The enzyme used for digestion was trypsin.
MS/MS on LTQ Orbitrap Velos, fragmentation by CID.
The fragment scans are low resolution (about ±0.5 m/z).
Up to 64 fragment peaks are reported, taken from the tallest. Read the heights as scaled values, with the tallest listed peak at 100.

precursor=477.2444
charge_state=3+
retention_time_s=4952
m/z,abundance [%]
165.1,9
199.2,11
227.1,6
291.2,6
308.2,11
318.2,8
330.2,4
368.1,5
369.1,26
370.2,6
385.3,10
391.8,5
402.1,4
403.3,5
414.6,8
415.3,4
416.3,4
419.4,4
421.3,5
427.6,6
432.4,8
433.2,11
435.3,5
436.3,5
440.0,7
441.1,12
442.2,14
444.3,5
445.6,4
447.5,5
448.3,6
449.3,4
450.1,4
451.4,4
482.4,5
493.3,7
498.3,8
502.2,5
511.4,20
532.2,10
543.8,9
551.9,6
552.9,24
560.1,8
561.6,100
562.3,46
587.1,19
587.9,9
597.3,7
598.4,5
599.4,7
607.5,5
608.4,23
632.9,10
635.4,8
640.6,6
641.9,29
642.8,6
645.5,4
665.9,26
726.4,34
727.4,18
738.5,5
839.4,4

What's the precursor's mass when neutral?
It comes to 1428.711 Da, via (m/z − 1.00728) × 3.

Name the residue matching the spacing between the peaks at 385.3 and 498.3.
The gap is 113.0, which matches leucine or isoleucine (L/I), residue mass 113.1.

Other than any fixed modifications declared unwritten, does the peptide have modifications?
Yes. Reportable: carbamidomethylation on C2 and a heavy SILAC label on R12.

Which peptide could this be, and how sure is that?
FC(cam)TGTLDHISIR(+10)
How sure: 0.99
Alternative assignments: n/a

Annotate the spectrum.
308.2 b2, 318.2 y5^2+, 385.3 y3, 432.4 y7^2+, 498.3 y4, 511.4 y9^2+, 552.9 y10-H2O^2+, 561.6 y10^2+, 632.9 y11-H2O^2+, 635.4 y5, 641.9 y11^2+

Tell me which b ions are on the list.
b2.

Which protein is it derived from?
[F-actin]-monooxygenase MICAL1 (MICAL1, Q8TDZ2), residues 147 to 158.